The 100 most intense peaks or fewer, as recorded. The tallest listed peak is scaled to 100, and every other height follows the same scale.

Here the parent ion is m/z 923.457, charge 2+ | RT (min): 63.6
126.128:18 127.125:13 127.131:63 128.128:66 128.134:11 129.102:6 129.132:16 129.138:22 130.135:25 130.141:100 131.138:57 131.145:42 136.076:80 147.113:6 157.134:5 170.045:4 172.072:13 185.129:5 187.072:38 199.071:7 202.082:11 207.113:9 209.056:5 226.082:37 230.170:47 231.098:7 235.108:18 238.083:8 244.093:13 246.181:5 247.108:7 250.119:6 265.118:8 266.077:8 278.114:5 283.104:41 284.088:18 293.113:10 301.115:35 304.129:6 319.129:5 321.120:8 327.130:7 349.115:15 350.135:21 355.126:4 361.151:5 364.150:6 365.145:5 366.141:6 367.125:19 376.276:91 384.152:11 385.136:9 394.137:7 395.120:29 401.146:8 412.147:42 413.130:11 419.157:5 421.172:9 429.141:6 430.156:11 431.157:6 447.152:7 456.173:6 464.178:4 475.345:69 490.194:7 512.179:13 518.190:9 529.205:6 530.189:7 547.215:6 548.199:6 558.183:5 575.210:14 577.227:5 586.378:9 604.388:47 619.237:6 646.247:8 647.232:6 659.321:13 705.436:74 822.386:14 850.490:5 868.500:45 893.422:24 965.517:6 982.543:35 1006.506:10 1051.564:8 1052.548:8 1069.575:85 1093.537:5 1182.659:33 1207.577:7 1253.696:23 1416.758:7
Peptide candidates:
  ENGEYALSNYTEVK(tmt) 99%
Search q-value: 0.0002
Precursor neutral mass: 1844.899 Da
Labelled peaks: 376.28 is y(1); 475.35 is y(2); 604.39 is y(3); 705.44 is y(4); 868.50 is y(5); 982.54 is y(6); 1069.58 is y(7); 1182.66 is y(8); 1253.70 is y(9); 1416.76 is y(10); 244.09 is b(2); 301.12 is b(3); 430.16 is b(4); 586.38 is y(3)-H2O; 850.49 is y(5)-H2O; 965.52 is y(6)-NH3; 1051.56 is y(7)-H2O; 1052.55 is y(7)-NH3; 226.08 is b(2)-H2O; 283.10 is b(3)-H2O; 284.09 is b(3)-NH3; 412.15 is b(4)-H2O; 413.13 is b(4)-NH3; 575.21 is b(5)-H2O; 646.25 is b(6)-H2O; 647.23 is b(6)-NH3; 157.13 is int AL-CO; 172.07 is int NG; 185.13 is int AL; 187.07 is int GE; 202.08 is int SN; 207.11 is int YA-CO; 231.10 is int TE; 235.11 is int YA; 247.11 is int YT-H2O; 250.12 is int NY-CO; 265.12 is int YT; 278.11 is int NY; 293.11 is int EY; 350.14 is int GEY; 364.15 is int EYA; 365.15 is int SNY; 421.17 is int GEYA; 464.18 is int NGEY; 136.08 is immonium Y; 230.17 is intact tag; 126.13 is reporter; 127.13 is reporter; 127.13 is reporter; 128.13 is reporter; 128.13 is reporter; 129.13 is reporter; 129.14 is reporter; 130.14 is reporter; 130.14 is reporter; 131.14 is reporter; 131.15 is reporter; 431.16 is b(4) M+1

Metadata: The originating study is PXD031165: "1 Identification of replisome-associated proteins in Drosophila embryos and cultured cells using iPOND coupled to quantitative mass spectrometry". Sample origin: Drosophila melanogaster. Recorded for this sample: extract: iPOND streptavidin pull-down of EdU-labelled nascent chromatin; multiplexed conditions: EdU pulse and thymidine chase replicates. Proteins were proteolysed with trypsin. Fragmentation mode: HCD.